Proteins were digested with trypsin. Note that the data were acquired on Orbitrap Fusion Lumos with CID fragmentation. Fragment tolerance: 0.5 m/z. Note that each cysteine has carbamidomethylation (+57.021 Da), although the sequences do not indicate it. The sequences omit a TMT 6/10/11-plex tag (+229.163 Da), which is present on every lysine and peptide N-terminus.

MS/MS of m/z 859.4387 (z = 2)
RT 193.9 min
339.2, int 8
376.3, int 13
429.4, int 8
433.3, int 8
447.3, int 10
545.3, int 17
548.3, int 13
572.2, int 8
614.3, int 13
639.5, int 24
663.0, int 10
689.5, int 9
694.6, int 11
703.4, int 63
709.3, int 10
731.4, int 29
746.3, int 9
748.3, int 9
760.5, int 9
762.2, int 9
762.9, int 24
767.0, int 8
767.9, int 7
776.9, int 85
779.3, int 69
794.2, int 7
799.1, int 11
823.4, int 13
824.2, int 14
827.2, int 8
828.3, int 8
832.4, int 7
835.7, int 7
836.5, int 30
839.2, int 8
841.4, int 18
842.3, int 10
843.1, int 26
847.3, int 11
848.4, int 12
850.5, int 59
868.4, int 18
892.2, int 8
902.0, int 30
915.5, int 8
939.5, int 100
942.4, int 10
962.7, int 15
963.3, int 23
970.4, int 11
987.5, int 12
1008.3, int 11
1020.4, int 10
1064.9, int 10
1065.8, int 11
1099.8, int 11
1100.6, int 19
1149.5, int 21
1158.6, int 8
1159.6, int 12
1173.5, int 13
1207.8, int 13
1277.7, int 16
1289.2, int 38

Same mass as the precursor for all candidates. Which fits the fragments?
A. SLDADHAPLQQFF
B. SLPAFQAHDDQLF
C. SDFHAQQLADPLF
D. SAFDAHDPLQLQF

A; SLDADHAPLQQFF. The matched b and y ions number 13 for A, 1 for B, 4 for C and 2 for D.

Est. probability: 0.99
Identified fragments: 939.5 (b7); 776.9 (b12^2+); 779.3 (y6); 703.4 (a5 or b11^2+); 731.4 (b5); 639.5 (b10^2+); 1149.5 (b9); 868.4 (b6); 545.3 (b3); 1277.7 (b10); 1173.5 (y10); 987.5 (y8); 970.4 (y8-NH3); 832.4 (y7-H2O)